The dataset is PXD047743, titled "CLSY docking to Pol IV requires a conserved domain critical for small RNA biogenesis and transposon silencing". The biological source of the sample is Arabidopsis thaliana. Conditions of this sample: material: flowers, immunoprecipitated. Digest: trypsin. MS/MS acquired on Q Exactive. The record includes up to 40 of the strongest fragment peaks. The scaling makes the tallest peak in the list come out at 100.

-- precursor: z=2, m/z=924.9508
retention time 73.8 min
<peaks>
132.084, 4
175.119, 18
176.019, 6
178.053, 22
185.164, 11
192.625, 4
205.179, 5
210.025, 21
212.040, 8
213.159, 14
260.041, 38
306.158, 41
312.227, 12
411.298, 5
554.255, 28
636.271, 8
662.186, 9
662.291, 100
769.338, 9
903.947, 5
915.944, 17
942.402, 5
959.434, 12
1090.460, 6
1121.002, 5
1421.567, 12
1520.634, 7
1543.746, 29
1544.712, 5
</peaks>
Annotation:
| m/z | ion |
|---|---|
| 175.119 | y1+ |
| 185.164 | a2+ |
| 213.159 | b2+ |
| 306.158 | y2+ |
| 312.227 | b3+ |
| 411.298 | b4+ |
| 554.255 | y10++ |
| 636.271 | y6+ |
| 662.291 | y12++ |
| 769.338 | y14++ |
| 915.944 | precursor-H2O++ |
| 959.434 | y9-NH3+ |
| 1421.567 | y13-NH3+ |
| 1520.634 | y14-NH3+ |
| 1543.746 | b15+ |
First choice: IVVVDSEMPSRGGSEMR - 0.99
Chemical formula: C75H129N23O27S2
Precursor error: +0.0 ppm
Explained intensity: 69%
Bond coverage: 8 of 16
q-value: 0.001
Observed mass: 1847.887 Da